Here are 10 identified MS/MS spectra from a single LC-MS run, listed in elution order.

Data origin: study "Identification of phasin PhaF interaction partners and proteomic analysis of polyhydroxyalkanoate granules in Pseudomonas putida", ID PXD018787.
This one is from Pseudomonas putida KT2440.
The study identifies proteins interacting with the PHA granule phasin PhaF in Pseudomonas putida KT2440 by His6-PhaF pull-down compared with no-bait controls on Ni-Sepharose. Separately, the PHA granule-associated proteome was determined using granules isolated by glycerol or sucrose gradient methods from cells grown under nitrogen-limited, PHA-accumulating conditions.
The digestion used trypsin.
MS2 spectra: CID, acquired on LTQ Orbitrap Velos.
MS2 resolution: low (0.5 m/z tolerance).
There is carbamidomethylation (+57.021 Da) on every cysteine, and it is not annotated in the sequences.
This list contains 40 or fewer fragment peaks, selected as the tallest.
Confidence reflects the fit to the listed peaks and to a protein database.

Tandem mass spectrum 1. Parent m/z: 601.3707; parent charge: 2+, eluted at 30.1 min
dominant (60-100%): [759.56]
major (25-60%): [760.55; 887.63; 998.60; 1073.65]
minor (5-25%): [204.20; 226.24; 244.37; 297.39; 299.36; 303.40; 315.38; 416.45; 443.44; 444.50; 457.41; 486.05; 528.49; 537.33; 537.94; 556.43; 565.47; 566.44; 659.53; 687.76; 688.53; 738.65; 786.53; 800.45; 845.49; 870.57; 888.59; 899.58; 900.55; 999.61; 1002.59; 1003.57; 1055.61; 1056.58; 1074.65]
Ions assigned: {"204.20": "y2 +GK", "303.40": "y3 +V", "416.45": "y4 +L", "759.56": "y7 +PFV", "887.63": "y8 +K", "1002.59": "y9 +D", "1073.65": "y10 +A", "537.33": "y10^2", "315.38": "b3 +KAD", "443.44": "b4 +K", "786.53": "b7 +PFV", "899.58": "b8 +L", "998.60": "b9 +V", "1055.61": "b10 +G", "870.57": "y8-17", "297.39": "b3-18", "659.53": "a6", "528.49": "b10^2 or y10-18^2", "444.50": "b4 isotope", "760.55": "y7 isotope", "888.59": "y8 isotope", "900.55": "b8 isotope", "999.61": "b9 isotope", "1003.57": "y9 isotope", "1074.65": "y10 isotope"}
Best candidate: KADKPFVLVGK (good)
PTMs: none

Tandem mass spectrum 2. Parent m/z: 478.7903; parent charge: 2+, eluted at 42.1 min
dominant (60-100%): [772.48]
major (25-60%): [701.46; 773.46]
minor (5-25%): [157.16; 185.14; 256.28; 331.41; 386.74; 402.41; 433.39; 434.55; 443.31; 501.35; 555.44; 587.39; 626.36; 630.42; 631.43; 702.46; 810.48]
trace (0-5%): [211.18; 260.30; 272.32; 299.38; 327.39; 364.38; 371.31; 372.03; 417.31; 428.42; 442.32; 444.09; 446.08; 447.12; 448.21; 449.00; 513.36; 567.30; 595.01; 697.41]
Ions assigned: {"260.30": "y2 +LK", "331.41": "y3 +A", "402.41": "y4 +A", "501.35": "y5 +V", "630.42": "y6 +E", "701.46": "y7 +A", "772.48": "y8 +A", "386.74": "y8^2", "443.31": "y9^2 +L", "185.14": "b2 +AL", "256.28": "b3 +A", "327.39": "b4 +A", "555.44": "b6 +EV", "626.36": "b7 +A", "697.41": "b8 +A", "810.48": "b9 +L", "157.16": "a2", "631.43": "y6 isotope", "702.46": "y7 isotope", "773.46": "y8 isotope"}
Best candidate: ALAAEVAALK (firm)
PTMs: none

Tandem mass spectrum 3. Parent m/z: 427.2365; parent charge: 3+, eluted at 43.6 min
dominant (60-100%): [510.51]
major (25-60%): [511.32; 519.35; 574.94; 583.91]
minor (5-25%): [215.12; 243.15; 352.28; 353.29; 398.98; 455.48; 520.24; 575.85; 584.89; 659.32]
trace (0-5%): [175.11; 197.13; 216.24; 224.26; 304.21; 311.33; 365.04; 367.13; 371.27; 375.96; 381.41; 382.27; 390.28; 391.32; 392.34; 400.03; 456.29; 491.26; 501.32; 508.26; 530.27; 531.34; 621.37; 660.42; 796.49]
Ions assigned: {"175.11": "y1 +R", "304.21": "y2 +E", "530.27": "y4 +LL", "659.32": "y5 +E", "796.49": "y6 +H", "398.98": "y6^2", "455.48": "y7^2 +L", "519.35": "y8^2 +Q", "583.91": "y9^2 +E", "243.15": "b2 +LE", "371.27": "b3 +Q", "621.37": "b5 +LH", "311.33": "b5^2", "510.51": "y8-18^2", "574.94": "y9-18^2", "215.12": "a2", "531.34": "y4 isotope", "660.42": "y5 isotope"}
Best candidate: LEQLHELLER (firm)
PTMs: none

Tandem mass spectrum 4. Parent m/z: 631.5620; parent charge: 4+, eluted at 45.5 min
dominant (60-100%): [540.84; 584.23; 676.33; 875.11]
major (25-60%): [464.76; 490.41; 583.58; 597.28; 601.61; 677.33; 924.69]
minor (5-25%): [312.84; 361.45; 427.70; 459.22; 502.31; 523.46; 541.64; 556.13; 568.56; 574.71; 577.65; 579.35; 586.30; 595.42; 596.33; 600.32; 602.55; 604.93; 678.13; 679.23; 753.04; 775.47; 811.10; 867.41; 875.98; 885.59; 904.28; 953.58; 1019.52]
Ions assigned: {"361.45": "y3 +VSR", "490.41": "y4 +E", "676.33": "y6 +GE", "775.47": "y7 +V", "904.28": "y8 +E", "1019.52": "y9 +D", "464.76": "b12^3", "753.04": "b13^2 +L", "540.84": "b14^3 +D", "875.11": "b15^2 +E", "924.69": "b16^2 +V", "677.33": "y6 isotope"}
Best candidate: RIDKELDAANHQLDEVGEEVSR (good)
PTMs: none

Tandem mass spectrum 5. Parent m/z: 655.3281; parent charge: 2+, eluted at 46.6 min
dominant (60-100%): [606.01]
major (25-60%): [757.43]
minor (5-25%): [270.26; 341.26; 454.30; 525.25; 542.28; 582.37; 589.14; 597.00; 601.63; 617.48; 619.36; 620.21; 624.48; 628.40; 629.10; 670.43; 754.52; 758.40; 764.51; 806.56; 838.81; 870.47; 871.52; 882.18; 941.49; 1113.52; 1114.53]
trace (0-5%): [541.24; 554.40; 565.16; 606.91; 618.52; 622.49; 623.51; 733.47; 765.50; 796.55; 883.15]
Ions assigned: {"542.28": "y4", "670.43": "y5 +Q", "757.43": "y6 +S", "870.47": "y7 +L", "941.49": "y8 +A", "1113.52": "y10 +GD", "606.01": "y11^2 +P", "597.00": "y11-18^2", "341.26": "a4", "758.40": "y6 isotope", "871.52": "y7 isotope", "1114.53": "y10 isotope"}
Best candidate: VPGDALSQGYFR (firm)
PTMs: none

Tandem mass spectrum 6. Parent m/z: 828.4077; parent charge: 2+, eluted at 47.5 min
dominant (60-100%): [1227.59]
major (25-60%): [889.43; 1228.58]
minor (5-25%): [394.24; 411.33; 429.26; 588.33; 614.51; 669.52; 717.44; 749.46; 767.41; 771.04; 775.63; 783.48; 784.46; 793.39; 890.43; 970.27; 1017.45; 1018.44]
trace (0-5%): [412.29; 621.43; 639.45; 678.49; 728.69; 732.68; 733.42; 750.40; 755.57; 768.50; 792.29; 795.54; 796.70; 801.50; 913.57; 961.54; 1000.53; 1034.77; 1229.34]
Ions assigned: {"588.33": "y5", "717.44": "y6 +E", "889.43": "y8 +GD", "1017.45": "y9 +Q", "1227.59": "y11 +PL", "614.51": "y11^2", "678.49": "y12^2 +Q", "429.26": "b5", "639.45": "b7 +PL", "767.41": "b8 +Q", "1000.53": "y9-17", "669.52": "y12-18^2", "411.33": "b5-18", "621.43": "b7-18", "749.46": "b8-18", "768.50": "b8 isotope", "890.43": "y8 isotope", "1018.44": "y9 isotope", "1228.58": "y11 isotope"}
Best candidate: AGATQPLQGDEGGWLR (good)
PTMs: none

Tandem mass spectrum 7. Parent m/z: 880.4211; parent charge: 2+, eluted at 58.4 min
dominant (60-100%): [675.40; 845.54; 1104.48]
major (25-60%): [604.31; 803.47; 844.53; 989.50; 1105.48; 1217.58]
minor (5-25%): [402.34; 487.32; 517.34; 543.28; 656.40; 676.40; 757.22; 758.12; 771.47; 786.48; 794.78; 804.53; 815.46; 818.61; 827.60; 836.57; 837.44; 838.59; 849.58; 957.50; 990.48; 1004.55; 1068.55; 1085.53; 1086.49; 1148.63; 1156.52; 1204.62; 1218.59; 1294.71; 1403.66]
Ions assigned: {"517.34": "y4", "604.31": "y5 +S", "675.40": "y6 +A", "803.47": "y7 +Q", "989.50": "y8 +W", "1104.48": "y9 +D", "1217.58": "y10 +I", "1403.66": "y11 +W", "543.28": "b4", "656.40": "b5 +I", "771.47": "b6 +D", "957.50": "b7 +W", "1085.53": "b8 +Q", "1156.52": "b9 +A", "786.48": "y7-17", "1068.55": "b8-17", "402.34": "y3 or y7^2", "676.40": "y6 isotope", "804.53": "y7 isotope", "990.48": "y8 isotope", "1105.48": "y9 isotope", "1218.59": "y10 isotope"}
Best candidate: IDQWIDWQASDLNR (firm)
PTMs: none

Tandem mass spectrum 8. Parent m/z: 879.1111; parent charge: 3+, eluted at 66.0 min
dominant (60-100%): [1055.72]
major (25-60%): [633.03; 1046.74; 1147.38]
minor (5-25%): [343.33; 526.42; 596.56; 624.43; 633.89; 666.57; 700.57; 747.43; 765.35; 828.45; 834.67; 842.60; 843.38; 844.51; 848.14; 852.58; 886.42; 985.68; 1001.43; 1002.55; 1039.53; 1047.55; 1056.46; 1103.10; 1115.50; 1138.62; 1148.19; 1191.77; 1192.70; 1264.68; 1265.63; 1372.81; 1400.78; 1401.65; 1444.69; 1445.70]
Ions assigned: {"747.43": "y6", "1039.53": "y8 +YE", "1264.68": "y10 +PQ", "633.03": "y10^2", "1055.72": "y18^2", "1147.38": "y20^2 +AI", "526.42": "b5", "985.68": "b9", "1046.74": "y18-18^2", "1103.10": "y19-18^2", "1138.62": "y20-18^2"}
Best candidate: ELVAIPTFNVEGTPQYENPEFLK (good)
PTMs: none

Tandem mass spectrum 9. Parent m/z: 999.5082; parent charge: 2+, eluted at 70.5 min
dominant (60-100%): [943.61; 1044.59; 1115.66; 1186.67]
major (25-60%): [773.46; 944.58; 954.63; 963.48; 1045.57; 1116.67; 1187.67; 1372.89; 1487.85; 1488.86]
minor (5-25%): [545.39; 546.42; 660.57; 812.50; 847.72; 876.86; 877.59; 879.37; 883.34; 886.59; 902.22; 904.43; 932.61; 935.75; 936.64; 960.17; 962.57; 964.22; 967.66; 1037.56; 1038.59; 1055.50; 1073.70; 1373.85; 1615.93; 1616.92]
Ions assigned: {"545.39": "y5", "660.57": "y6 +D", "773.46": "y7 +L", "886.59": "y8 +L", "943.61": "y9 +G", "1044.59": "y10 +T", "1115.66": "y11 +A", "1186.67": "y12 +A", "1372.89": "y13 +W", "1487.85": "y14 +D", "1615.93": "y15 +Q", "812.50": "b7", "883.34": "b8 +A", "954.63": "b9 +A", "1055.50": "b10 +T", "1037.56": "b10-18", "944.58": "y9 isotope", "1045.57": "y10 isotope", "1116.67": "y11 isotope", "1187.67": "y12 isotope", "1373.85": "y13 isotope", "1488.86": "y14 isotope", "1616.92": "y15 isotope"}
Best candidate: GPDIQDWAATGLLDADVLK (firm)
PTMs: none

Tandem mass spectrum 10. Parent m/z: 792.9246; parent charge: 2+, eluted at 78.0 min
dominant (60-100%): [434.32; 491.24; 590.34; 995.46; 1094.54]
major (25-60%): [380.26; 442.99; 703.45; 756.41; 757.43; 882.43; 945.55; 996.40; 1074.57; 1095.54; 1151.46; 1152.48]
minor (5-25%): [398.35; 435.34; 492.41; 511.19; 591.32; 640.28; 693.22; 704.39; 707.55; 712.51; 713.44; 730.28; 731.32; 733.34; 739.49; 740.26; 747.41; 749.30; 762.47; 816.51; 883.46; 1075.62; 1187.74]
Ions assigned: {"434.32": "y4", "491.24": "y5 +G", "590.34": "y6 +V", "703.45": "y7 +L", "816.51": "y8 +L", "945.55": "y9 +E", "1074.57": "y10 +E", "1187.74": "y11 +L", "511.19": "b6", "640.28": "b7 +E", "882.43": "b9 +EL", "995.46": "b10 +L", "1094.54": "b11 +V", "1151.46": "b12 +G", "380.26": "b5-18", "435.34": "y4 isotope", "492.41": "y5 isotope", "591.32": "y6 isotope", "704.39": "y7 isotope", "883.46": "b9 isotope", "996.40": "b10 isotope", "1075.62": "y10 isotope", "1095.54": "b11 isotope", "1152.48": "b12 isotope"}
Best candidate: [Gln->pyro-Glu]-QGASALEELLVGSVTK (firm)
PTMs: cyclisation to pyroglutamate on the N-terminus